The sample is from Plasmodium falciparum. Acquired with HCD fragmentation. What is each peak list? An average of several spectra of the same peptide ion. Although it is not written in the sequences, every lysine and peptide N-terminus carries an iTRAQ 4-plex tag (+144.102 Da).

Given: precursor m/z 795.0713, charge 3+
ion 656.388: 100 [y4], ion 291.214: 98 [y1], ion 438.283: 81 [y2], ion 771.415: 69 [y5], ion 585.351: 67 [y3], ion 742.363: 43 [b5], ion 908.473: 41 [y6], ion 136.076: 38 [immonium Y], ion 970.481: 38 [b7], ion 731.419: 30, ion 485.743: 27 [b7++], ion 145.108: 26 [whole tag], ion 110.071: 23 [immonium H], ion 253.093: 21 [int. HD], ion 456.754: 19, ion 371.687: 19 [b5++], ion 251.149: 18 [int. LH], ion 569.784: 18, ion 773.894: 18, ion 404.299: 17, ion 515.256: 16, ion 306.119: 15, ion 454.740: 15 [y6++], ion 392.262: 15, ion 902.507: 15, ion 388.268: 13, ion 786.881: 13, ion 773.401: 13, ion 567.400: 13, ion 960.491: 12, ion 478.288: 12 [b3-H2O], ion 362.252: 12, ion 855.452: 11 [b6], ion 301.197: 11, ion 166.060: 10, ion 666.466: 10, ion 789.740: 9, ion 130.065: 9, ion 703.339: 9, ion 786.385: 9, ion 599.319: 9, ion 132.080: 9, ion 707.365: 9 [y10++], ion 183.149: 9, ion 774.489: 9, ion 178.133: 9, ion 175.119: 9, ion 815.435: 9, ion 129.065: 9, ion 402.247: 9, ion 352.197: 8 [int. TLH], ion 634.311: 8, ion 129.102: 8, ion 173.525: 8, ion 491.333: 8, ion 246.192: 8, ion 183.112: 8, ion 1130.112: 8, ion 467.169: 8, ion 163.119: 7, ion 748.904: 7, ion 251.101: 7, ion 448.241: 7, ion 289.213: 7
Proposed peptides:
1. LHTMDIDYQTLHDAFFK (confidence 99%)
Modified residues: only the fixed ones
Molecular formula: C104[13C]6H163N25[15N]2O30S
Calculated mass: 2382.1922 Da
Intensity explained: 61%